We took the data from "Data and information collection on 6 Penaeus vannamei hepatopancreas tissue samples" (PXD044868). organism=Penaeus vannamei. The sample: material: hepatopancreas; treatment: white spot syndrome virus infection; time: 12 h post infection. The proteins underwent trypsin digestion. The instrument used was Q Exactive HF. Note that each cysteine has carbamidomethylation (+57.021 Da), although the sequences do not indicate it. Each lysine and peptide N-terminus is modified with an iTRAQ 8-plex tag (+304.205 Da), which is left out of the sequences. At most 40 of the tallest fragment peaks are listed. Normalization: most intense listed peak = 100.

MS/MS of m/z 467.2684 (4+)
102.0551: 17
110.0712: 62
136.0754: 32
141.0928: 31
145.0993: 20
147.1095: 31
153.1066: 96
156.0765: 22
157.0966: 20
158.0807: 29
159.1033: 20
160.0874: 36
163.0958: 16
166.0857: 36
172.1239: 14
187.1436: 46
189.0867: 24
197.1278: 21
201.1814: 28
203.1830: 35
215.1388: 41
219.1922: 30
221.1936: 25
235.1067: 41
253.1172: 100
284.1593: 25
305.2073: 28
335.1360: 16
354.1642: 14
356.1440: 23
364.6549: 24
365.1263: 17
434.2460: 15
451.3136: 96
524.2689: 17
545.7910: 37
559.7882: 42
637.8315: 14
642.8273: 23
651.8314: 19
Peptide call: LEDRDGGAPSIK (strong)
Chemical formula: C66[13C]14H136N22[15N]2O26
Theoretical neutral mass: 1865.0468 Da
Mass error: -1.2 ppm
Intensity explained: 17%
Bond coverage: 4 of 11
Source protein: Cysteine--tRNA ligase, cytoplasmic (C7M84_014394, A0A3R7QHD6)
Measured neutral mass: 1865.044 Da
Fragment ions:
  102.0551 E immonium
  451.3136 y1
  524.2689 b7^2
  559.7882 b8^2
  642.8273 b10-18^2
  651.8314 b10^2